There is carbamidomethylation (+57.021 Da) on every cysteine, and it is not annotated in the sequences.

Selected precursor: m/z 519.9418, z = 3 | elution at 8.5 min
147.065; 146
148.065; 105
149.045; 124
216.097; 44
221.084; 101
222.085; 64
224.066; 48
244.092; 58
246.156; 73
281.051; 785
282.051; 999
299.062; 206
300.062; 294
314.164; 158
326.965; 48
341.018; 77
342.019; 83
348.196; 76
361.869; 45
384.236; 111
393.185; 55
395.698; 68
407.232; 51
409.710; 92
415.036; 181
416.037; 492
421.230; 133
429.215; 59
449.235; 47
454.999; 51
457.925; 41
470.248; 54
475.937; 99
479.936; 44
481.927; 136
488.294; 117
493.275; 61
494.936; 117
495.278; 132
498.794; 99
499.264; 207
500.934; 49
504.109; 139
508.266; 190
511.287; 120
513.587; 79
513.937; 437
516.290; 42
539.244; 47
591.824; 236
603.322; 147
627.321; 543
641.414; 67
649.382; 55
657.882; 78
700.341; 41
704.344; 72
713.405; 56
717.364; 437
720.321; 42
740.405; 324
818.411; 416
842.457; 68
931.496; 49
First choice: RQVDQLTNDK[GG]AR 0.99
Modified residues: a diglycine remnant of ubiquitin on K10
Formula: C62H108N24O23
Calculated mass: 1556.8019 Da
Precursor error: +1.1 ppm
Matched intensity: 34%
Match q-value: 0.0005
From protein: Vimentin (VIM, P08670)
Measured neutral mass: 1556.804 Da
Matched peaks: 246.156 = y2+, 314.164 = b5++, 384.236 = b3+, 409.710 = y6++, 421.230 = b7++, 488.294 = y3+, 499.264 = b4+, 513.937 = p-H2O+++, 603.322 = y4+, 627.321 = b5+, 700.341 = y5-NH3+, 717.364 = y5+, 740.405 = b6+, 818.411 = y6+, 931.496 = y7+

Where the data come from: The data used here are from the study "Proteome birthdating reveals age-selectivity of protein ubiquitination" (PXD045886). The sample under study is from Homo sapiens. The study develops proteome birthdating, which barcodes proteins by their time of synthesis with NeuCode isotopic lysine labels, to measure turnover and the age distribution of ubiquitinated proteins in human cells. These two runs are vehicle (DMSO) treated replicates. Sample details: treatment: vehicle (DMSO). Proteolysis: trypsin. Recorded with HCD fragmentation (instrument: Orbitrap Fusion Lumos).